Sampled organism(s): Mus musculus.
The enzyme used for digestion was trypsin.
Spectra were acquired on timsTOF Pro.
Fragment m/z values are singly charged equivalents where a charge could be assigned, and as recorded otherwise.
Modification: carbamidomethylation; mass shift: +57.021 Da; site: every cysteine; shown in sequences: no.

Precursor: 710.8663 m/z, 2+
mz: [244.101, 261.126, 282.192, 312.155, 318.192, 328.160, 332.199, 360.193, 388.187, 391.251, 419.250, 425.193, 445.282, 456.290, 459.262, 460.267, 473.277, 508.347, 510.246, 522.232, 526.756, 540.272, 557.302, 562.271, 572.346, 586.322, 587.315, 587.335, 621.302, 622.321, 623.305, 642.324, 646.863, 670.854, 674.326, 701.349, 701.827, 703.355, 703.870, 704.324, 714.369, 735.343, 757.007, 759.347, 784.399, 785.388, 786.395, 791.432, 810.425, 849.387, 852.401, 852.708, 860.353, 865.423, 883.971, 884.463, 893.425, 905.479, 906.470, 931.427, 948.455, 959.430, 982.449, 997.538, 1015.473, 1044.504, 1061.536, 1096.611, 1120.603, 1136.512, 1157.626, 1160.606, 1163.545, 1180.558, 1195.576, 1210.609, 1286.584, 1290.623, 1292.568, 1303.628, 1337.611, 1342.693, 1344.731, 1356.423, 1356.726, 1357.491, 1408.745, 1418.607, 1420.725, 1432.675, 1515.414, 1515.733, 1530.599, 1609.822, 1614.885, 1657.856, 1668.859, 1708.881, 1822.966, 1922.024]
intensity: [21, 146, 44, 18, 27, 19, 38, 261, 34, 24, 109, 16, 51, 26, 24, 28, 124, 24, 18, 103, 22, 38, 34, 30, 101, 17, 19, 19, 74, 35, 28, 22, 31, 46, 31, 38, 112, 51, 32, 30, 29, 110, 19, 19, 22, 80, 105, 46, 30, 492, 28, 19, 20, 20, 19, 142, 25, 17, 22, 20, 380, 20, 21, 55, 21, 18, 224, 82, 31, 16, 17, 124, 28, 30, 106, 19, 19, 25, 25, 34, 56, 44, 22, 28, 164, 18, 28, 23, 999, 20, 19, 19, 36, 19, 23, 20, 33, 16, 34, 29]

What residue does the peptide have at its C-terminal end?
Arginine, i.e. R.

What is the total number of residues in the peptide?
Number of residues: 12.

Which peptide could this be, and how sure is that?
1) LM[+15.9949]VLVNNVEM[+15.9949]AR	99%

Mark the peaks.
b2 at 261.13, int VNN at 328.16, a3 at 332.20, b3 at 360.19, y7^2 at 425.19, a4 at 445.28, int M[+15.9949]VLV at 459.26, b4 at 473.28, b5-CH4SO at 508.35, y4 at 522.23, y5-CH4SO at 557.30, b5 at 572.35, y5 at 621.30, y6 at 735.34, y7-CH4SO at 785.39, y7 at 849.39, y8-NH3 at 931.43, y8 at 948.46, y9-CH4SO at 997.54, y9-NH3 at 1044.50, y9 at 1061.54, y10-CH4SO at 1096.61, y10 at 1160.61, y11-NH3 at 1290.62, parent at 1420.73

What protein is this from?
DNA polymerase delta catalytic subunit (Pold1, P52431), residues 524 to 535.

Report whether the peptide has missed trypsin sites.
Count: 0.